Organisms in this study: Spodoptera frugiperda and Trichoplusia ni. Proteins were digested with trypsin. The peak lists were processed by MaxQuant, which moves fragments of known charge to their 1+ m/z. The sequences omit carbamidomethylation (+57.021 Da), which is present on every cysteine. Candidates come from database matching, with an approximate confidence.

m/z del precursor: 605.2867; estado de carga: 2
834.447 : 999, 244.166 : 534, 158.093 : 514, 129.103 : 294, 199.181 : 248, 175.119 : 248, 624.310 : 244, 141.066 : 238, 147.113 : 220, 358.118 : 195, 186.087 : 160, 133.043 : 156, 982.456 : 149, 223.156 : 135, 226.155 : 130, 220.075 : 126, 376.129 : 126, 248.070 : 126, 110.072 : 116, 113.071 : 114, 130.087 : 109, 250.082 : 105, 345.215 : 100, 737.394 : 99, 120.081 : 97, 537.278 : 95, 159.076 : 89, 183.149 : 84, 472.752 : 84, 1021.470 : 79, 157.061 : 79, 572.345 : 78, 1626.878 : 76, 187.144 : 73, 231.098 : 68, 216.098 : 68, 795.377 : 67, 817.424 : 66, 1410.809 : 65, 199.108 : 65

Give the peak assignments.
834.45 y8, 158.09 y1-NH3, 175.12 y1, 624.31 y6, 141.07 internal-SA-H2O, 358.12 b3-H2O, 133.04 a1, 220.08 a2, 376.13 b3, 248.07 b2, 737.39 y7, 120.08 immonium F, 537.28 y5, 159.08 internal-SA, 472.75 y9-H2O 2+, 216.10 internal-SQ, 817.42 y8-NH3

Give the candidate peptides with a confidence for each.
* CSQPLSGFSAR (0.99)

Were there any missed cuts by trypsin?
There are none.

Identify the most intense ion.
The ion observed at m/z 834.447 is y8. It represents the last 8 residues (PLSGFSAR), charge 1+.

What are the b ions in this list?
b2 and b3.